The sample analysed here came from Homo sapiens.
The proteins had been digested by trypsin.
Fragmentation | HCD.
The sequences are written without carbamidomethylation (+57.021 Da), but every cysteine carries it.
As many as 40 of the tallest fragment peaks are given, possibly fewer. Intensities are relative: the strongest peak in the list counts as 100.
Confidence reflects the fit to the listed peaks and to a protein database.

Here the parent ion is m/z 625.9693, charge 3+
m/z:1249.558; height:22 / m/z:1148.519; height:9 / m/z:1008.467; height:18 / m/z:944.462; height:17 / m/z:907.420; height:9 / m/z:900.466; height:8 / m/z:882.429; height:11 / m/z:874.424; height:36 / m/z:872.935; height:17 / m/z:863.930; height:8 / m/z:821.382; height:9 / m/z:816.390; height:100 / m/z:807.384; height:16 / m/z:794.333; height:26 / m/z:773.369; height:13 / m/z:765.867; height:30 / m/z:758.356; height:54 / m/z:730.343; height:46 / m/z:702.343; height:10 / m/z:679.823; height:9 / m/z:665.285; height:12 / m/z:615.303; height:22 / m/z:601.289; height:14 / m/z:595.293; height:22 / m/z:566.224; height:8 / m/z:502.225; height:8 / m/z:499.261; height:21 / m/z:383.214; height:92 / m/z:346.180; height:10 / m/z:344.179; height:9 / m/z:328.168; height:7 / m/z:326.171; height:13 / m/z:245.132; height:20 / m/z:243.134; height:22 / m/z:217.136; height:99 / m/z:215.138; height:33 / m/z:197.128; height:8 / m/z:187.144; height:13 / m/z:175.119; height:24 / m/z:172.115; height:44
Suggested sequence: MLTATESRLDYPDHAR (confidence 99%)
Calculated monoisotopic mass: 1874.8945 Da | Precursor error: -4.5 ppm | Share of listed intensity explained: 65% | Neutral mass: 1874.886 Da | Order not fixed by the main ion series: S7-D10, P12-D13, H14-A15
Peak annotations: 175.119 [y1], 383.214 [y3], 595.293 [y5], 758.356 [y6], 615.303 [y10^2], 679.823 [y11^2], 730.343 [y12^2], 765.867 [y13^2], 816.390 [y14^2], 872.935 [y15^2], 245.132 [b2], 346.180 [b3], 807.384 [y14-18^2], 863.930 [y15-18^2], 328.168 [b3-18], 217.136 [a2], 187.144 [int. LT-28], 197.128 [int. LT-18], 215.138 [int. LT]